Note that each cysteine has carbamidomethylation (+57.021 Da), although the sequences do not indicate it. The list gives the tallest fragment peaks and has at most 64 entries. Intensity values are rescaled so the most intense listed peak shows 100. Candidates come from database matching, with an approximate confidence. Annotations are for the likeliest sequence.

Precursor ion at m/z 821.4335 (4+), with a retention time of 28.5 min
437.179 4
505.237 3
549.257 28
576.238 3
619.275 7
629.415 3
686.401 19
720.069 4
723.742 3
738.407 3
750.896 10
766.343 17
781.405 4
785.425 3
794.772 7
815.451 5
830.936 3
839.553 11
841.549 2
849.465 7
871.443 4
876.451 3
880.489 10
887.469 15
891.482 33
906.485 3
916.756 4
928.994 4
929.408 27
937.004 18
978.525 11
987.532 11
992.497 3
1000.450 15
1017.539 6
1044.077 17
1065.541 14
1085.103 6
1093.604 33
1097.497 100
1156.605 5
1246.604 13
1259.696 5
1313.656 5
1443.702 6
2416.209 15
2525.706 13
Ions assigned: y4 = 505.237, y5 = 619.275, y6 = 766.343, y7 = 929.408, y8 = 1000.450, y9 = 1097.497, y9^2 = 549.257, b9 = 1017.539, b11 = 1246.604, b16^2 = 887.469, b17^2 = 937.004, b19^2 = 1044.077, b20^2 = 1093.604, b22^3 = 785.425, b20-NH3^2 = 1085.103
Ranked matches:
#1 LVDDASRFLNDKVTKAVITVPAYFNDSQR (prob. 0.90)
Modifications: none
Mass error: +0.1 ppm
Explained intensity: 57%
Bonds covered: 11 of 28

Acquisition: Species: Arabidopsis thaliana. In vivo substrate trapping of the chloroplast chaperone CLPC1 in Arabidopsis thaliana. Rosette leaf extracts from plants expressing STREPII-tagged CLPC1 wild type or a Walker B trap mutant were affinity purified and analysed by gel-slice LC-MS/MS to find enriched interactors. The sample: material: rosette leaf, StrepTactin affinity eluate. Protease for the digest: trypsin. Note that the instrument was Q Exactive.